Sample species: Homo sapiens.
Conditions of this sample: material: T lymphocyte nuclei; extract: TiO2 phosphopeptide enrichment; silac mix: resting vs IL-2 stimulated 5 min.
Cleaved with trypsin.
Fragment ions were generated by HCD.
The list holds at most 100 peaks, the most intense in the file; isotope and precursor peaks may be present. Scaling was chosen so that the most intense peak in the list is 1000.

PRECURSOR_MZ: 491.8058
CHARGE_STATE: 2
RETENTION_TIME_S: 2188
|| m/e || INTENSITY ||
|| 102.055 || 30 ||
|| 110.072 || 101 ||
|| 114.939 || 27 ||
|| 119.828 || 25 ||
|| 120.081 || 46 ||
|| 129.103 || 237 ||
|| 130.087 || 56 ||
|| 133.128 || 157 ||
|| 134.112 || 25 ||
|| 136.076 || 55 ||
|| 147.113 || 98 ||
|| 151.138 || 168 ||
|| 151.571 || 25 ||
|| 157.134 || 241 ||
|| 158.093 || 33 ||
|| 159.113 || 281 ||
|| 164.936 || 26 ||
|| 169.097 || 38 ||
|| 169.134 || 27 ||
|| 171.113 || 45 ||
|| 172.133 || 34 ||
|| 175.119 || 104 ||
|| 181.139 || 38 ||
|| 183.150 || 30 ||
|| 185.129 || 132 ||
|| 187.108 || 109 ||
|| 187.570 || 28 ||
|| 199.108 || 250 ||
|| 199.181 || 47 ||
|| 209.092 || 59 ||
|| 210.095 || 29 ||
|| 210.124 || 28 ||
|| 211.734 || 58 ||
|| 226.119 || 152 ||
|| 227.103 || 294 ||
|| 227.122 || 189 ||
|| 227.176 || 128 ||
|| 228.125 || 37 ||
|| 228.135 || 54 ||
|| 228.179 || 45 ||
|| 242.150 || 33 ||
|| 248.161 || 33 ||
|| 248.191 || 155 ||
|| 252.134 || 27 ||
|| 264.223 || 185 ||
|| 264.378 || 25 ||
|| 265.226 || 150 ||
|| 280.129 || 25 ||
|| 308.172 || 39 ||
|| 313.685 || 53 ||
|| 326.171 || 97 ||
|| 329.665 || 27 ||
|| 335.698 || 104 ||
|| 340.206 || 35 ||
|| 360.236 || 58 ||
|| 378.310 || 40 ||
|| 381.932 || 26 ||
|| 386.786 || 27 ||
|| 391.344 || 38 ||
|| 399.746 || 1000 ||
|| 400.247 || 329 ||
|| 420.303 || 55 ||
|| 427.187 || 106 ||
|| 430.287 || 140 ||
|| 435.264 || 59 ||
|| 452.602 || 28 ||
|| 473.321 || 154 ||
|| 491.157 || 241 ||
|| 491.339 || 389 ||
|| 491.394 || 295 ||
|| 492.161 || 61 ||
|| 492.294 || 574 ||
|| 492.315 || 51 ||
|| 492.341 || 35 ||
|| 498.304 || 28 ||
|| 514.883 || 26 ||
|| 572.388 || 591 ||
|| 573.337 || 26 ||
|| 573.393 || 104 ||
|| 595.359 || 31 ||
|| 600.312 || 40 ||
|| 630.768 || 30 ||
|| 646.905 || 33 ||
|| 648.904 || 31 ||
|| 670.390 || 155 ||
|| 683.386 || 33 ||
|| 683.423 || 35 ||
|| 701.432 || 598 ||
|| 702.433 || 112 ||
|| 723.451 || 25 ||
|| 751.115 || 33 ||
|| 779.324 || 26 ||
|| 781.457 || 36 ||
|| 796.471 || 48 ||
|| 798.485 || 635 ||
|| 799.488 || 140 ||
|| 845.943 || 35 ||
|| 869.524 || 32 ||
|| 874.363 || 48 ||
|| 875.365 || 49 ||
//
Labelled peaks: 147.11: y1 +K; 360.24: y3 +RG; 473.32: y4 +L; 572.39: y5 +V; 701.43: y6 +E; 798.49: y7 +P; 399.75: y7++; 869.52: y8 +A; 435.26: y8++; 185.13: b2 +IA; 129.10: y1-H2O; 130.09: y1-NH3; 187.11: y2-NH3; 683.42: y6-H2O; 781.46: y7-NH3; 157.13: a2; 169.10: int AP; 199.11: int PE-CO; 209.09: int PE-H2O; 227.10: int PE; 326.17: int PEV; 498.30: int EVLR; 595.36: int PEVLR; 102.06: immonium E; 400.25: y7++ 13C; 573.39: y5 13C; 702.43: y6 13C; 799.49: y7 13C
First choice: IAPEVLRGK
Confidence in the match: almost certain
Modified residues: none
Monoisotopic mass: 981.5971 Da
Backbone bonds with an ion: 7 of 8
Species: Homo sapiens
Precursor neutral mass: 981.597 Da
Order not fixed by the main ion series: R7-G8